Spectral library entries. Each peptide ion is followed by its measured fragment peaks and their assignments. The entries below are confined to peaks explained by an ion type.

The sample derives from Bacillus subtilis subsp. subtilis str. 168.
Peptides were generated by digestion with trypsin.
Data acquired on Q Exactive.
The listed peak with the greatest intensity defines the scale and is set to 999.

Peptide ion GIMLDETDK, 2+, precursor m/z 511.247
102.0556 59 immonium E
104.0533 283 immonium M
129.1024 248 y1-H2O
130.0868 78 y1-NH3
143.1181 999 a2
147.1129 159 y1
171.1131 240 b2
262.1409 65 y2
363.1874 82 y3
492.2306 56 y4
607.2587 215 y5
720.3431 244 y6
851.3830 285 y7
P(correct): 99%

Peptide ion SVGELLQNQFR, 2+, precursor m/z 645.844
159.0765 43 int. GE-CO
159.1128 999 a2
175.1190 125 y1
187.0719 155 int. GE
187.1079 330 b2
226.1197 38 b3-H2O
243.1330 48 int. EL
244.1288 138 b3
300.1559 144 int. GEL
322.1871 70 y2
345.1753 37 a4
355.1599 33 b4-H2O
373.1715 41 b4
450.2468 38 y3
468.2420 45 b5-H2O
547.2584 34 y4-NH3
564.2875 197 y4
675.3204 51 y5-NH3
692.3459 382 y5
805.4319 447 y6
918.5139 312 y7
1030.5253 49 y8-NH3
1104.5790 618 y9
P(correct): 99%

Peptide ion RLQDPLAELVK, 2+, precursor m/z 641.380
102.0553 29 immonium E
129.1028 81 y1-H2O
130.0869 52 y1-NH3
147.1135 127 y1
462.2434 47 b8(2+)
513.2814 86 b4
723.4252 31 b6
769.4867 66 y7
923.4926 77 b8
1036.5800 60 b9
1135.6271 80 b10
1281.7529 999 prec
P(correct): 99%